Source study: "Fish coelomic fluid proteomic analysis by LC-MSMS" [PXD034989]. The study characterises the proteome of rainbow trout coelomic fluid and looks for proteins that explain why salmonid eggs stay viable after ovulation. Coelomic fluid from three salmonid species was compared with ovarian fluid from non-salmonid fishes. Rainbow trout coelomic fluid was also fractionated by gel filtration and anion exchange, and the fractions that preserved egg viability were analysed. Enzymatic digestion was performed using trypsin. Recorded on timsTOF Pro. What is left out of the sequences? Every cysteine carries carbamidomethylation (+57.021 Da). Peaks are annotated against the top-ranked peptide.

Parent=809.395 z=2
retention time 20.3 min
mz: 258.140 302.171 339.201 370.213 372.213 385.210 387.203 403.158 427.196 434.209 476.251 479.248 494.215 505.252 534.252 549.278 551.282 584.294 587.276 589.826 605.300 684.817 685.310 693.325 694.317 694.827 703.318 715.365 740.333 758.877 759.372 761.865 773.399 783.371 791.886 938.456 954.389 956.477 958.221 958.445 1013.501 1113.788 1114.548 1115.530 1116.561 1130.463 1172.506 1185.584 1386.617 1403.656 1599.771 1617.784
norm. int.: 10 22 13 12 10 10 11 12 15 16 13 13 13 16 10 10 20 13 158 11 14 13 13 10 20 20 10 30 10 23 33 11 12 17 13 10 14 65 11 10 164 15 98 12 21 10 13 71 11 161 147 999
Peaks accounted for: 587.28 y5; 956.48 y9; 1013.50 y10; 1114.55 y11; 1185.58 y12; 1403.66 y14; 758.88 y15^2; 302.17 b3; 605.30 b6; 759.37 b8; 584.29 y12-H2O^2; 693.33 y14-H2O^2; 1617.78 p
Assignment: TLSMATGPSGKPEEGR (prob. 99%)
Explained intensity: 74%; Bonds covered: 9 of 15; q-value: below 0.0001; Source protein: Semaphorin-4A-like (LOC113119219, A0A6P6RFQ4); Measured neutral mass: 1616.775 Da; Order not shown by the fragments: S9-K11, P12-R16